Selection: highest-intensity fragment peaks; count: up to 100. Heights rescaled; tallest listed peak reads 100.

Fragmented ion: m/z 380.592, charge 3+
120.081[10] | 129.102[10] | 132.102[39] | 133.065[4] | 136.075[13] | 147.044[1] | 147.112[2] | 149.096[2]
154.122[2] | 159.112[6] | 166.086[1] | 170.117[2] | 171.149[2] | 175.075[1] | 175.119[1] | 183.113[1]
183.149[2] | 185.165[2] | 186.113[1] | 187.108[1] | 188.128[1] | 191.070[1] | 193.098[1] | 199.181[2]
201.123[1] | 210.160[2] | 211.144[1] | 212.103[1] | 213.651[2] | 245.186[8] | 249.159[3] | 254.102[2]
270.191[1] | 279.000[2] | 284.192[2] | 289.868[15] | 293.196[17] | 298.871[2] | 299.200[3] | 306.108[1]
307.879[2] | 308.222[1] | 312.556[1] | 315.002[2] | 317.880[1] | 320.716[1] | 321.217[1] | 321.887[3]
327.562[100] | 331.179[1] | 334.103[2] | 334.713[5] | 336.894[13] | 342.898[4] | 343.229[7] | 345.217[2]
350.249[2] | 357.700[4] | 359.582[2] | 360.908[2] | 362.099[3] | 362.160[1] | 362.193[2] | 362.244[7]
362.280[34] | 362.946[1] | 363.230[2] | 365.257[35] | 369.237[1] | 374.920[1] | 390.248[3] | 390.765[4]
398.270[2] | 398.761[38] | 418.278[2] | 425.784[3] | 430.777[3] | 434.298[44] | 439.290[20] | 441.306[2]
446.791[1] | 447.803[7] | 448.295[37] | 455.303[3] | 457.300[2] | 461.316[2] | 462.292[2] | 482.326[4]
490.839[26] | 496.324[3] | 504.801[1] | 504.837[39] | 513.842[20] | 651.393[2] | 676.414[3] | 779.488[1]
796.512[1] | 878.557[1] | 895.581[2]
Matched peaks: y1 = 132.102, y2 = 245.186, b2 = 270.191, b3(2+) = 213.651, b5(2+) = 334.713, b6 = 796.512, b6(2+) = 398.761, b7 = 895.581, b7(2+) = 448.295, b8(2+) = 504.837, b5-NH3 = 651.393, b6-NH3 = 779.488, b6-NH3(2+) = 390.248, b7-NH3 = 878.557, b7-H2O(2+) = 439.290, b8-NH3(2+) = 496.324, precursor-NH3(3+) = 374.920
Best hit: RIRLEKVLL
Est. probability: 99%
Modified residues: none
Molecular formula: C52H98N16O12
Calculated mass: 1138.7550 Da
Share of listed intensity explained: 29%
Bonds covered: 6 of 8
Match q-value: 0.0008
Protein match: Large ribosomal subunit protein bL21m (MRPL21, Q7Z2W9)
Protein positions: 127-135
Protein's organism: Homo sapiens
Measured neutral mass: 1138.754 Da

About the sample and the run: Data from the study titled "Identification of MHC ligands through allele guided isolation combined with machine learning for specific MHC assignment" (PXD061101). Sample origin: Homo sapiens. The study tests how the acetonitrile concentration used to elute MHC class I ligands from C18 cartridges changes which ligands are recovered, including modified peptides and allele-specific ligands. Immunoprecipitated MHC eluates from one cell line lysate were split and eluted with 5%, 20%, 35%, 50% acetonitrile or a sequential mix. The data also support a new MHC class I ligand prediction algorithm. Take into account that no protease digestion was applied to these peptides. Recorded with HCD fragmentation (instrument: Q Exactive).